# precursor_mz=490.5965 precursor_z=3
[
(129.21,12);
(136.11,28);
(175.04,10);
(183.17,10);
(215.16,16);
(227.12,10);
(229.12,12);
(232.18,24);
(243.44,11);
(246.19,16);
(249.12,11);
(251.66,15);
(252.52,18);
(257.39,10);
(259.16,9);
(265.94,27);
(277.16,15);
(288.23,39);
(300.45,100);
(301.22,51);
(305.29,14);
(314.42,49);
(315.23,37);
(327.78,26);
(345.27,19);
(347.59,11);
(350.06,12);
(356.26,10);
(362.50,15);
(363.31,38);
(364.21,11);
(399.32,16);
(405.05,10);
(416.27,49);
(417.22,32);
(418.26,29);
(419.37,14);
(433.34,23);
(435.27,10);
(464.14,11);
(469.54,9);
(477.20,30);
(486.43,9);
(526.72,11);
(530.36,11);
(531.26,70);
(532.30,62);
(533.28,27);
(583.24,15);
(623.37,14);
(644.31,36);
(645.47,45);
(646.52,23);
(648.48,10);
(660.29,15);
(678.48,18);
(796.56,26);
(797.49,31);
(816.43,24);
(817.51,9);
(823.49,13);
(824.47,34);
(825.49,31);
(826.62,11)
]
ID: (ac)-VYIVHGVQEDLR
Estimated probability: 85%
Not ruled out: something else [15%]
Modified residues: acetylation on the N-terminus
Calculated mass: 1468.7674 Da
Share of listed intensity explained: 16%
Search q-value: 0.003
Observed mass: 1468.768 Da
Fragment annotation:
288.23 → y2
477.20 → y8^2+
136.11 → Y immonium
327.78 → b5^2+
816.43 → y7
277.16 → a2
660.29 → y5
305.29 → b2
526.72 → y9^2+
175.04 → y1
356.26 → b6^2+
648.48 → b11^2+
817.51 → y7 isotope

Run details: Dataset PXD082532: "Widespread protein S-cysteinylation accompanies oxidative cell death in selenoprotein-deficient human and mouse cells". Species in the dataset: Homo sapiens and Mus musculus. Experimental condition: extract: in-gel tryptic digest. Proteins were cut into peptides with trypsin. The peptide ions were fragmented by HCD; the mass spectrometer was Orbitrap Fusion Lumos. Fragment m/z values are accurate only to about 0.5.